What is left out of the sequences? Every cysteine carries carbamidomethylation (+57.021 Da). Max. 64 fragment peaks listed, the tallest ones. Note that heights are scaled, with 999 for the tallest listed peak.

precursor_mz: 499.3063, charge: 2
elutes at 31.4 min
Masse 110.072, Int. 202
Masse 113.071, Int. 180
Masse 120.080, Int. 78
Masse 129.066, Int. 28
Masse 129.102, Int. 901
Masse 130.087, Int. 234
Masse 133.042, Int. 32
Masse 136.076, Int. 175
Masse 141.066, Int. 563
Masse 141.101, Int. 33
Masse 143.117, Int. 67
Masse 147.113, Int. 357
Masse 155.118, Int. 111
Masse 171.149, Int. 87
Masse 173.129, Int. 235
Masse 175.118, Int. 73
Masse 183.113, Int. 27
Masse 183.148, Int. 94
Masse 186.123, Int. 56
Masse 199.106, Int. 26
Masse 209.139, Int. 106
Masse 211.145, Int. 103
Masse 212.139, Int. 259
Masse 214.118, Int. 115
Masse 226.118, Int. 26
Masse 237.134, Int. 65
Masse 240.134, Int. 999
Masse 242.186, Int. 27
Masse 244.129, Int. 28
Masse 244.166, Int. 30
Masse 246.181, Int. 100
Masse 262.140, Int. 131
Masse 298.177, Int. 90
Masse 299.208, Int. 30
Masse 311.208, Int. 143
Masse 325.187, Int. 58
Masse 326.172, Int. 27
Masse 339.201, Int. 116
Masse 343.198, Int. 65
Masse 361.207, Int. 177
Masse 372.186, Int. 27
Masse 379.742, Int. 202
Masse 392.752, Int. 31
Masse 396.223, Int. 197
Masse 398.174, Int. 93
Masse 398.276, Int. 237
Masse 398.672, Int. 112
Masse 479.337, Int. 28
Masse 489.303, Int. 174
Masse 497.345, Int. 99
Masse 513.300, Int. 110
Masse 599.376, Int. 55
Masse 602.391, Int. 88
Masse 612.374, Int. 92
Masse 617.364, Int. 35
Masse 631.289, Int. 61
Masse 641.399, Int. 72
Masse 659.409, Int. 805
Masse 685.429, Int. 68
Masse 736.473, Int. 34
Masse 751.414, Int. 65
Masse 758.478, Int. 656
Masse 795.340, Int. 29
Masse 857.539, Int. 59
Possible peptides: {"[Delta:H(2)C(2)]-GGVVGIKVDK": "probable"}
Modified residues: an acetaldehyde adduct on the N-terminus | Calculated mass: 996.5968 Da | Backbone bonds with an ion: 8 of 9 | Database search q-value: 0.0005 | Protein: Fructose-bisphosphate aldolase A (ALDOA, P04075) | Location: 102-111 | Order taken from the database: G1-G2
Matched peaks:
| m/z | ion |
|---|---|
| 240.134 | b3+ |
| 129.102 | y1-H2O+ |
| 659.409 | y6+ |
| 758.478 | y7+ |
| 141.066 | b2+ |
| 147.113 | y1+ |
| 212.139 | a3+ |
| 398.276 | internal VGIK |
| 130.087 | y1-NH3+ |
| 379.742 | y7++ |
| 396.223 | b5+ |
| 113.071 | a2+ |
| 361.207 | y3+ |
| 489.303 | y4+ |
| 311.208 | a4+ |
| 262.140 | y2+ |
| 339.201 | b4+ |
| 602.391 | y5+ |
| 641.399 | y6-H2O+ |
| 343.198 | y3-H2O+ |
| 857.539 | y8+ |
| 736.473 | b8+ |
| 299.208 | internal GIK |
| 244.129 | y2-H2O+ |
| 242.186 | internal IK |

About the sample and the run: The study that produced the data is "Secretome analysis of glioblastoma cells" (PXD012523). This one is from Homo sapiens. Sample conditions: strain: LN308 glioblastoma cell line; material: conditioned medium (secretome); medium: serum-free DMEM; extract: ethanol-precipitated proteins, tryptic digest. Cleaved with trypsin. Peptides were fragmented with HCD and the spectra were recorded on Q Exactive.